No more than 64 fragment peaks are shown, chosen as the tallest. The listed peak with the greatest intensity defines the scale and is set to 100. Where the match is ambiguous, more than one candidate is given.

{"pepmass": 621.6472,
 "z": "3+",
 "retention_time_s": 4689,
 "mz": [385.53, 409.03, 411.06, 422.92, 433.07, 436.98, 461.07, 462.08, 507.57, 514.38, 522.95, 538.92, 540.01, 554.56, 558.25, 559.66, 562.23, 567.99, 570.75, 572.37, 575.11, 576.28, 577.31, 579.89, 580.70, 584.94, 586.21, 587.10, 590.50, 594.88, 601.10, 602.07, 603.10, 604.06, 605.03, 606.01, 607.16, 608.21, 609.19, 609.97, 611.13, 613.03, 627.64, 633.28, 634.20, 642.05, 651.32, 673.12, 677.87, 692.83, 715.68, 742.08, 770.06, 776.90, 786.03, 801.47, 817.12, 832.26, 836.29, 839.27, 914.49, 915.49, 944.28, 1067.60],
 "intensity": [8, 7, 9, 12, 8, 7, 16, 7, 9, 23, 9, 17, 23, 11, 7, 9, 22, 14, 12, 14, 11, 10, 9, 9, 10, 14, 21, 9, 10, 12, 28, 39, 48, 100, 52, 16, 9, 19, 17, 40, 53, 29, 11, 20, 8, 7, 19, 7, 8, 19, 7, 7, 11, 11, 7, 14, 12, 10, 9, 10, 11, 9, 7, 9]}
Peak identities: y4 433.07, y5 +E 562.23, y6 +A 633.28, y8²⁺ +AL 409.03, y10²⁺ +PI 514.38, y11²⁺ +L 570.75, y13²⁺ +FP 692.83, y15²⁺ +AD 786.03, b7 836.29, b12²⁺ 651.32, b4-H2O 461.07, b5-H2O 608.21, y6 13C 634.20
Peptide: EYADFPLPIALAENSGR
Conf.: 0.99
Formula: C84H127N21O27; Theoretical neutral mass: 1861.9210 Da; Error: -0.7 ppm; Explained intensity: 18%; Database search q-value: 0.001; Precursor neutral mass: 1861.920 Da; Order taken from the database: E1-Y2, A3-D4, F5-P6, P8-I9, A10-L11, N14-R17

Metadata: The protein sample was treated with trypsin for digestion. The experiment used CID for fragmentation. Fragment tolerance: 0.5 m/z.